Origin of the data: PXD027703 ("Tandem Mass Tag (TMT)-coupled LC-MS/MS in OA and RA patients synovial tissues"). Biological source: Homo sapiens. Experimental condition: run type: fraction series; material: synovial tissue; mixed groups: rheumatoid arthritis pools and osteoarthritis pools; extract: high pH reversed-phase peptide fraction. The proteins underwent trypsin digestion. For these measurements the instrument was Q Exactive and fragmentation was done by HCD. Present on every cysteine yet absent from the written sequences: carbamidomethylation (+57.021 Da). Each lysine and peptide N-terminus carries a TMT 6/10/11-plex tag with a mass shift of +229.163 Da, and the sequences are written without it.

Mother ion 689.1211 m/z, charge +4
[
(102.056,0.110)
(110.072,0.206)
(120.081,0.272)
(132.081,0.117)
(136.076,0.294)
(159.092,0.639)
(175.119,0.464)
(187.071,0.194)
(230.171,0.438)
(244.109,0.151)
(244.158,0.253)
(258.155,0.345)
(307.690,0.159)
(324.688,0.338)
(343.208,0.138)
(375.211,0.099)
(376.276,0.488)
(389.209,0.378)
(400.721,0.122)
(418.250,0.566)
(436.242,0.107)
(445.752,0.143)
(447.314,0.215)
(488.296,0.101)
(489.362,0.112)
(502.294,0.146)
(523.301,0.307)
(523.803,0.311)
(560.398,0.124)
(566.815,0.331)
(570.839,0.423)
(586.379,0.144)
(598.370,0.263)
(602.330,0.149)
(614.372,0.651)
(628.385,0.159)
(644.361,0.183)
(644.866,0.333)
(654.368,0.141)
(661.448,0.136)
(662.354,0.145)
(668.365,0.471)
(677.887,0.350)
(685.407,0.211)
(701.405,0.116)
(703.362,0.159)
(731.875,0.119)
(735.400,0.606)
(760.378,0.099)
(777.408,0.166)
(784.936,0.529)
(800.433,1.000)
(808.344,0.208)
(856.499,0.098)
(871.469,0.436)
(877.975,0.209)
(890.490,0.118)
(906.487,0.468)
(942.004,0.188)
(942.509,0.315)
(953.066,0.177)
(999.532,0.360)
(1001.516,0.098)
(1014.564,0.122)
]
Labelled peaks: 102.06: imm. E | 110.07: imm. H | 159.09: imm. W | 175.12: y1 | 187.07: internal AD | 230.17: tag ion | 244.11: internal GW | 418.25: b2 | 570.84: y7²⁺ | 586.38: a4 | 614.37: b4 | 654.37: y5 | 677.89: y9²⁺ | 685.41: b5 | 701.41: internal VDKE | 735.40: y10²⁺ | 784.94: y11²⁺ | 800.43: b6 | 871.47: b7 | 877.98: y12²⁺ | 906.49: y13²⁺ | 942.00: y14²⁺ | 942.51: b8 | 999.53: b9
Rank 1: TSPVADAAGWVDVDKETLQHR (prob. 0.99)
Bond coverage: 13 of 20 | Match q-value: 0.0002 | Source protein: Sulfide:quinone oxidoreductase, mitochondrial (SQOR, Q9Y6N5) | Taxon: Homo sapiens | Neutral mass: 2752.455 Da | Order not shown by the fragments: T1-S2, P3-V4, V13-D14, K15-E16, T17-H20